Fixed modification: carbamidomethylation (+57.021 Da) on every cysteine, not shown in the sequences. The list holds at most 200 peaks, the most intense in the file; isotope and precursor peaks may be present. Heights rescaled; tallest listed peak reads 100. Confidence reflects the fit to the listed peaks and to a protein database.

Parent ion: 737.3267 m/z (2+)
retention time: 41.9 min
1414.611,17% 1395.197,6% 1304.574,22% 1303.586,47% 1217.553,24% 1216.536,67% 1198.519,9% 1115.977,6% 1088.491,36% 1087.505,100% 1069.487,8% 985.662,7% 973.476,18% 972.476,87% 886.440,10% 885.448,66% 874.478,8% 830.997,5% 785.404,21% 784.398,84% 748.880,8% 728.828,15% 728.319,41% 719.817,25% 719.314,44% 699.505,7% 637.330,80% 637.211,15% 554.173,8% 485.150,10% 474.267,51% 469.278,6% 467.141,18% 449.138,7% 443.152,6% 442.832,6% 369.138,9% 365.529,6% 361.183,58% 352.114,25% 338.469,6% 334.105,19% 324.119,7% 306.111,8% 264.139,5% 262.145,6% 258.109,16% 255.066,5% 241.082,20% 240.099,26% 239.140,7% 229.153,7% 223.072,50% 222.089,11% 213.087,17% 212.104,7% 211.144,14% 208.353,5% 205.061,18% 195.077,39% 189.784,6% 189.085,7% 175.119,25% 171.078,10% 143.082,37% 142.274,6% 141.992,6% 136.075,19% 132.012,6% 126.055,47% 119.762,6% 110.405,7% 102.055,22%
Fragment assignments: {"175.119": "y1 +R", "361.183": "y3 +GE", "474.267": "y4 +L", "637.330": "y5 +Y", "784.398": "y6 +F", "885.448": "y7 +T", "972.476": "y8 +S", "1087.505": "y9 +D", "1303.586": "y11 +SE", "171.078": "b1 +(ac)-Q", "258.109": "b2 +S", "1069.487": "y9-18", "240.099": "b2-18", "241.082": "b2-17", "369.138": "b3-18", "485.150": "b4-17", "143.082": "a1", "728.319": "prec-18^2", "189.085": "int ST", "102.055": "E immonium", "136.075": "Y immonium", "785.404": "y6 isotope", "973.476": "y8 isotope"}
Leading candidate: (ac)-QSEDSTFYLGER
Confidence: 99%
Monoisotopic mass: 1472.6420 Da | Precursor mass error: -2.1 ppm | Backbone bonds with an ion: 10 of 11 | Protein match: Ceruloplasmin (CP, P00450) | Protein positions: 721-732 | Observed mass: 1472.639 Da | Residues whose order the peaks leave open: G10-E11

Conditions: Sample origin: Homo sapiens. Proteolysis was carried out with trypsin. Precursor fragmentation: HCD.